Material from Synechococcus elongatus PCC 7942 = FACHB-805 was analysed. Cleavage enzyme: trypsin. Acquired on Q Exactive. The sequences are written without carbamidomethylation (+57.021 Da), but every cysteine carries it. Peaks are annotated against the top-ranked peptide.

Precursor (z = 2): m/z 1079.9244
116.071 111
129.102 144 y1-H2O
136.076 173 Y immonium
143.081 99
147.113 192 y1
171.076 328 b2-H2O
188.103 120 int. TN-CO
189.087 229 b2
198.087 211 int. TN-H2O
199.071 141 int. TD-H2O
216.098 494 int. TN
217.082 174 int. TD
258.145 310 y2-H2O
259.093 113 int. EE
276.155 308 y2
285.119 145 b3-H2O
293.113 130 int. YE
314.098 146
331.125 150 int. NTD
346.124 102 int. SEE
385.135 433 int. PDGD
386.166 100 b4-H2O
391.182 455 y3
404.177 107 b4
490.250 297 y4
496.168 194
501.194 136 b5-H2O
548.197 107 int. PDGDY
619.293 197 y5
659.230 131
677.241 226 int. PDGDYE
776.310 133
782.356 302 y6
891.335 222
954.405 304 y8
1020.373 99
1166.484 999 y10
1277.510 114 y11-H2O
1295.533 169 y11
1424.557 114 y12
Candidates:
- STNTDSEEEPDGDYEVDEK (99%)
Chemical formula: C86H127N21O44; Theoretical neutral mass: 2157.8346 Da; Error: -0.2 ppm; Matched intensity: 87%; Bonds covered: 12 of 18; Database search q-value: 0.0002; Protein: Protein translocase subunit SecA (secA, Q55357); Protein positions: 253-271; Taxon: Synechococcus elongatus; Order not fixed by the main ion series: S1-T2, N3-T4, D5-E7, P10-D11, G12-D13